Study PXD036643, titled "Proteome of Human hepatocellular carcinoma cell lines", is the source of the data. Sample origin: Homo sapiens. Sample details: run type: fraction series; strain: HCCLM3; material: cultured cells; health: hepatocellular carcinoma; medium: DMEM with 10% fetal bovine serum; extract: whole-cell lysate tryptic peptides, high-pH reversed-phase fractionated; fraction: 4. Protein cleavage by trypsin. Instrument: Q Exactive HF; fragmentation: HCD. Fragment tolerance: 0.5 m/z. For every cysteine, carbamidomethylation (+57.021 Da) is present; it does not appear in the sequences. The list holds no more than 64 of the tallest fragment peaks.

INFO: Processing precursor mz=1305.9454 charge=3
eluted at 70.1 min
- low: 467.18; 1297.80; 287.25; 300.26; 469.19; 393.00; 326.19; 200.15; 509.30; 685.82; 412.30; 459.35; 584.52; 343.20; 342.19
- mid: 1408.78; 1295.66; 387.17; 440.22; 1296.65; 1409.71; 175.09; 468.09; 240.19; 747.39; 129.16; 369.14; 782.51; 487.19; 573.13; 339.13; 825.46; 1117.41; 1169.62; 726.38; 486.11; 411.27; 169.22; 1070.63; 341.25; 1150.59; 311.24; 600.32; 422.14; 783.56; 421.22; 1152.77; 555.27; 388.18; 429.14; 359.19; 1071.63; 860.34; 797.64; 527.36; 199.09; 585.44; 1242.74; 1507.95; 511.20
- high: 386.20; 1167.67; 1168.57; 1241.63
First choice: QDDSGSSSEESDSDGEAPAAVTSAQVIKPPLIFVDPNR
Reliability: probable
Not ruled out: nothing close
Matched intensity: 60%
Protein: Treacle protein (TCOF1, Q13428)
Species: Homo sapiens
Order not shown by the fragments: Q1-D3, S4-E16, P18-Q25, V34-D35, P36-N37
Ions assigned: 175.09 y1; 359.19 b3; 369.14 y3-NH3; 386.20 y3; 387.17 y3 M+1; 429.14 b4-NH3; 486.11 b5-NH3; 487.19 y8^2+; 573.13 b6-NH3; 600.32 y5; 747.39 y6; 860.34 y7; 1070.63 y9; 1071.63 y9 M+1; 1117.41 y21^2+; 1150.59 y10-NH3; 1152.77 y22^2+; 1167.67 y10; 1168.57 y10 M+1; 1295.66 y11; 1296.65 y11 M+1; 1408.78 y12; 1409.71 y12 M+1; 1507.95 y13